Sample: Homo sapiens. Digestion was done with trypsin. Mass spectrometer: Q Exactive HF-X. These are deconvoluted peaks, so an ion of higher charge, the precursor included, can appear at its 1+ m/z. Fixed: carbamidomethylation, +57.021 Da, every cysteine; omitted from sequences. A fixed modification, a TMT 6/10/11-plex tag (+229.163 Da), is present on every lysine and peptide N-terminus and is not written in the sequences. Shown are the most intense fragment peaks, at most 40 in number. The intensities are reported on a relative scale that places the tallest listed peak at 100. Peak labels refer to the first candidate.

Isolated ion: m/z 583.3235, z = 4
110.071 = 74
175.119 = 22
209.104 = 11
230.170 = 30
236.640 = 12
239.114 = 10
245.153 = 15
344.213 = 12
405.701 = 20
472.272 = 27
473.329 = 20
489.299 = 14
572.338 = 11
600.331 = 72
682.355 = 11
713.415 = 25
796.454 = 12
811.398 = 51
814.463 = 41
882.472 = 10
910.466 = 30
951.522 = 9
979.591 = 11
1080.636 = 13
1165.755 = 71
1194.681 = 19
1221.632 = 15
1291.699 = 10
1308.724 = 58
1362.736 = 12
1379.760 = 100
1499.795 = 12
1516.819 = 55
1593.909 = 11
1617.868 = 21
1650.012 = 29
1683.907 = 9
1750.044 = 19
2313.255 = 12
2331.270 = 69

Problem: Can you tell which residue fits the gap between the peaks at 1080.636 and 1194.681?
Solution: The interval measures 114.045 and matches asparagine (N), residue mass 114.043.

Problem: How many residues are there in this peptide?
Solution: Residue count: 16.

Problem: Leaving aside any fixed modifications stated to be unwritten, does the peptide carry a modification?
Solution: Nope.

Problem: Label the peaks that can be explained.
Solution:
175.119	y1
979.591	y6
1080.636	y7
1194.681	y8
1308.724	y9
1379.760	y10
1516.819	y11
1617.868	y12
344.213	b1
472.272	b2
600.331	b3
713.415	b4
814.463	b5
951.522	b6
1291.699	y9-NH3
1362.736	y10-NH3
1499.795	y11-NH3
796.454	b5-H2O
572.338	a3
209.104	internal HA
239.114	internal TH
110.071	imm. H
230.170	whole tag

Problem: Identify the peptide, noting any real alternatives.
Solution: NQQITHANNTVSNFKR
Assignment confidence: 99%

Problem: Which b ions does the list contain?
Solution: b1, b2, b3, b4, b5 and b6.

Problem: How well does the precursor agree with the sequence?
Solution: Theory gives m/z 583.3237; the error is then -0.3 ppm.

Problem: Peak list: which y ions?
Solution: y1, y6, y7, y8, y9, y10, y11 and y12.

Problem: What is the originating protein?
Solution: Heat shock protein 105 kDa (HSPH1, Q92598), residues 54 to 69.